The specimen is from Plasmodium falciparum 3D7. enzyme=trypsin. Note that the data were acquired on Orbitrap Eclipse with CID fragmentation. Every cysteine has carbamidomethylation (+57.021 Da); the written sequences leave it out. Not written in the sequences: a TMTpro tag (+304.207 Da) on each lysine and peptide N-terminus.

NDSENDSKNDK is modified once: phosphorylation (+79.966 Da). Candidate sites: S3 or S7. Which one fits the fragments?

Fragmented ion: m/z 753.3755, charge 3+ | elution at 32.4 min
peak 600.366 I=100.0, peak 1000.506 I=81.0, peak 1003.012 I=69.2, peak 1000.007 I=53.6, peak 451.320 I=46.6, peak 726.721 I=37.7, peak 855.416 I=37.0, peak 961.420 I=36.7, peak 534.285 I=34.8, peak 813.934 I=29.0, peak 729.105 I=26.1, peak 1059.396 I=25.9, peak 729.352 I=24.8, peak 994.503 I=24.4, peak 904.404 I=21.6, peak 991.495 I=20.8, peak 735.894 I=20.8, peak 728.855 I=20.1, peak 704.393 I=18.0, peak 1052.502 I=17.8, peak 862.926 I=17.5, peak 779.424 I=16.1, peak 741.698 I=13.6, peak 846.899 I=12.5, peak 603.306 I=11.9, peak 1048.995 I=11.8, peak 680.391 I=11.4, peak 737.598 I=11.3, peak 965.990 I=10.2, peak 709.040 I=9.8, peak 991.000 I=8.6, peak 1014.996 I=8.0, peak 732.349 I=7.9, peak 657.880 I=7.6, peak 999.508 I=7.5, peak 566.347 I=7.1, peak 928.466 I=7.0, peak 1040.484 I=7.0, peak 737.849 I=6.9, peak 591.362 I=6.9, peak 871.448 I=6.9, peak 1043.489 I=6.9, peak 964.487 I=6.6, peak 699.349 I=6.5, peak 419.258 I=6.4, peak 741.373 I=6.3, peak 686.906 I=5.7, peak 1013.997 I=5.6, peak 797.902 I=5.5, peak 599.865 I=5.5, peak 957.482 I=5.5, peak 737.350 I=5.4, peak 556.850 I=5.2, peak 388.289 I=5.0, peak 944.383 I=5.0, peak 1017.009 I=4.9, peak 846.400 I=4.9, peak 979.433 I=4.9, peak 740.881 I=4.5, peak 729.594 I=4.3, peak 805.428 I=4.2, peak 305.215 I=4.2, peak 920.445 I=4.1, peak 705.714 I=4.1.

Localized to S3: NDS(+79.97)ENDSKNDK. Checked against y5^2 at 600.366, y8^2 at 779.424 and b6 at 1059.396: S3 fits, no fit for S7.

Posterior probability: 99%
Marked peaks: [(600.37, "y5^2"), (451.32, "y1"), (855.42, "b10-H3PO4^2"), (961.42, "b6-H3PO4"), (534.29, "b2"), (813.93, "y9-H3PO4^2"), (1059.40, "b6"), (904.40, "b10^2"), (862.93, "y9^2"), (779.42, "y8^2"), (846.90, "b9^2"), (603.31, "b3-H3PO4"), (680.39, "y3"), (732.35, "b4-H3PO4"), (657.88, "y6^2"), (566.35, "y2"), (591.36, "y5-H2O^2"), (871.45, "y10-H3PO4^2"), (419.26, "b1"), (797.90, "b9-H3PO4^2"), (556.85, "y4^2"), (846.40, "b5-H3PO4"), (740.88, "b8-H3PO4^2"), (305.22, "intact tag"), (920.45, "y10^2")]